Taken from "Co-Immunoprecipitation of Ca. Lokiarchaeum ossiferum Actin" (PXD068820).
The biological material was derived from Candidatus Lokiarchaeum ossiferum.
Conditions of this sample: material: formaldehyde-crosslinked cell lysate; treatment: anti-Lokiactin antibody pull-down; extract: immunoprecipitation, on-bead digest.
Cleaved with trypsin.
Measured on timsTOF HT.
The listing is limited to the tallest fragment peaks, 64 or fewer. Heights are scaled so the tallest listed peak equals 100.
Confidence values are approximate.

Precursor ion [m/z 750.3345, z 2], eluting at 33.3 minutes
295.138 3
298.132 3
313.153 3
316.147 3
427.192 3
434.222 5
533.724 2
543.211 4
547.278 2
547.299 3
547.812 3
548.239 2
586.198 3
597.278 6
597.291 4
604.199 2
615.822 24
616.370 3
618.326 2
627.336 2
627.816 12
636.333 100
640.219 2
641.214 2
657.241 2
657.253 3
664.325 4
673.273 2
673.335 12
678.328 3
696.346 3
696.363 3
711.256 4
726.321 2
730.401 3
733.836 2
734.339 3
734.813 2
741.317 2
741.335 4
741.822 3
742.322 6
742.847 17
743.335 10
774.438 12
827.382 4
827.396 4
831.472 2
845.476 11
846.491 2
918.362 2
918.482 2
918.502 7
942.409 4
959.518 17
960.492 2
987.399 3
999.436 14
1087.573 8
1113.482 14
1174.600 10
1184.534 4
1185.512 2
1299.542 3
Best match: VTDANGDMVC[Carbamidomethyl]YVR
Match confidence: 0.99
Other possibilities: none found
Modifications: carbamidomethylation on C10 | Error: -0.0 ppm | From protein: LURP-one-related family protein (NEF87_001768, A0ABY6HQ68) | Observed mass: 1498.654 Da | Residues whose order the peaks leave open: V1-T2, C10-R13
Fragment annotation: 597.278 is y4, 696.346 is y5, 827.396 is y6, 942.409 is y7, 999.436 is y8, 1113.482 is y9, 1184.534 is y10, 1299.542 is y11, 316.147 is b3, 673.273 is b7, 548.239 is y9-H2O++, 741.335 is precursor-H2O++, 741.822 is precursor-NH3++